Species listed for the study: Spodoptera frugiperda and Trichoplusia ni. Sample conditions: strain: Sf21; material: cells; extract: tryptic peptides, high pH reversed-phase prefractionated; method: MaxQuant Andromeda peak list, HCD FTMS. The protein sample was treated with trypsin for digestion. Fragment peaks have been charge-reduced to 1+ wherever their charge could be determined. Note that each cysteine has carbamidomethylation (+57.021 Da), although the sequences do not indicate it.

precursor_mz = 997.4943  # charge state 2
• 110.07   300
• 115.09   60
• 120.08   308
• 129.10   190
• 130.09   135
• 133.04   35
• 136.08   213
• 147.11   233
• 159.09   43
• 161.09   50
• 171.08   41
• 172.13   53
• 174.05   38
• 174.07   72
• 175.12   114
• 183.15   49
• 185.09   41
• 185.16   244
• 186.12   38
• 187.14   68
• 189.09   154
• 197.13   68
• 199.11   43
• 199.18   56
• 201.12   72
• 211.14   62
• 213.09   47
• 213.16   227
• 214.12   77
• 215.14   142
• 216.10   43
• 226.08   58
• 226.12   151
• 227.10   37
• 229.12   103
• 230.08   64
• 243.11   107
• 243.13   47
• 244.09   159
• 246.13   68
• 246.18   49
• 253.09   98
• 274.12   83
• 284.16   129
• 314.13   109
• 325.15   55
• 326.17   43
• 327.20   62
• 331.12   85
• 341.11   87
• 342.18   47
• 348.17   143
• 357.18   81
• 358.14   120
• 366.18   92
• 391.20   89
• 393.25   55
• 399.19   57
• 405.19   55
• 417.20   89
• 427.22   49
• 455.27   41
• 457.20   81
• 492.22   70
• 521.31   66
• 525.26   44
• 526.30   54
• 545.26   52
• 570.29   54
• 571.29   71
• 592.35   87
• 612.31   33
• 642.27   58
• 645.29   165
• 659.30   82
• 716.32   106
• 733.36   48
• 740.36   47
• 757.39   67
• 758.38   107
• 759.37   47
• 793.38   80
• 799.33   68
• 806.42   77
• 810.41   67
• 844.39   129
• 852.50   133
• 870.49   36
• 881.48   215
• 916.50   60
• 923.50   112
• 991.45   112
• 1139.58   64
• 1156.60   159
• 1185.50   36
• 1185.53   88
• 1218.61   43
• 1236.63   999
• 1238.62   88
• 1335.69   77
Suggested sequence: STLDQNVPTDLW(+31.99)AQFVK (confidence 90%)
Formula: C89H136N22O30
Theoretical neutral mass: 1992.9793 Da
Error: -2.6 ppm
Share of listed intensity explained: 44%
Backbone bonds with an ion: 13 of 16
Stretches of unproven order: S1-T2, L3-D4, T9-D10
Annotated peaks: 1236.63 (y10); 120.08 (immonium F); 147.11 (y1); 129.10 (y1-H2O); 645.29 (internal PTDLW(+31.99)); 189.09 (b2); 130.09 (y1-NH3); 284.16 (b3-H2O); 358.14 (internal DQN); 923.50 (y7); 314.13 (internal PTD); 758.38 (b7); 716.32 (internal PTDLW(+31.99)A); 417.20 (b4); 592.35 (y5); 659.30 (b6); 457.20 (internal DQNV); 357.18 (internal LDQ); 793.38 (y6-NH3); 1335.69 (y11); 810.41 (y6); 521.31 (y4); 1139.58 (y9); 642.27 (b6-NH3); 399.19 (b4-H2O); 393.25 (y3); 570.29 (y9²⁺); 545.26 (b5); 161.09 (a2); 427.22 (internal PTDL); 246.18 (y2); 740.36 (b7-H2O); 342.18 (internal QNV); 1218.61 (y10-H2O); 159.09 (immonium W); 171.08 (b2-H2O)